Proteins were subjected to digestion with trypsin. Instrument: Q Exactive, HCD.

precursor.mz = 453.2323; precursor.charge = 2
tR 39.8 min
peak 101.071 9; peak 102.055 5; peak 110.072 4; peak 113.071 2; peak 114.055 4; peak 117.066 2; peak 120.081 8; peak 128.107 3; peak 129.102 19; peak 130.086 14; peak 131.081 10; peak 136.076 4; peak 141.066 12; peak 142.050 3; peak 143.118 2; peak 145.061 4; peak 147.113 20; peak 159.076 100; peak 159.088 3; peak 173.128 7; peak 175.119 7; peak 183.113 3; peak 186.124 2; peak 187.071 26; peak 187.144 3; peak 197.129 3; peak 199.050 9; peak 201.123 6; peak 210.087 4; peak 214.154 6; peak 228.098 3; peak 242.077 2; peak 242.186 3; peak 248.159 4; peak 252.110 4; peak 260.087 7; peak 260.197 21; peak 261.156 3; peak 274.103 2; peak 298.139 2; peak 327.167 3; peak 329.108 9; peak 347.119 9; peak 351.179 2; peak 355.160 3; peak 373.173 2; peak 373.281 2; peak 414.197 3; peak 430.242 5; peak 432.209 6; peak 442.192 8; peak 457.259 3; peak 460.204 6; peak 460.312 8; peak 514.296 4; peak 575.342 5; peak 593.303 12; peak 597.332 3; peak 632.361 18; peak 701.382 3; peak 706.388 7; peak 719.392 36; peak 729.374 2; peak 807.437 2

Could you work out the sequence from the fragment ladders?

For the precursor at m/z 453.2323 in charge state 2+, the neutral mass is 904.450 Da.

The y-ion series, read from the C-terminus, with a start of 19.018 (water plus a proton):
y1 147.113: +128.095 = K
y2 260.197: +113.084 = L/I
y3 373.281: +113.084 = L/I
y4 460.312: +87.031 = S
y5 575.342: +115.030 = D
y6 632.361: +57.019 = G
y7 719.392: +87.031 = S
Subtract the last y ion from the whole peptide (MH+): 186.07 = possibly W, or A + D, or E + G (order not shown)

b ladder from the N-terminus, baseline proton = 1.007:
b? 187.071: +186.064 = possibly W, or A + D, or E + G (order not shown)
b? 274.103: +87.032 = S

Sequence with mass gaps: {186.064}SGDSLLK. L = Leu or Ile.

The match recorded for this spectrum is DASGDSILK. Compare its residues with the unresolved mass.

DA accounts for the 186.064 gap (calc. 186.064).
The peptide's calculated mass is 904.450 Da.

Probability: 99%
Identified fragments: 147.113: y1, 260.197: y2, 373.281: y3, 460.312: y4, 575.342: y5, 632.361: y6, 719.392: y7, 187.071: b2, 274.103: b3, 129.102: y1-H2O, 130.086: y1-NH3, 242.186: y2-H2O, 701.382: y7-H2O, 159.076: a2, 117.066: internal SG-CO, 145.061: internal SG, 173.128: internal SI-CO, 183.113: internal SI-H2O, 201.123: internal SI, 242.077: internal SGD-H2O, 260.087: internal SGD, 347.119: internal SGDS, 373.173: internal GDSI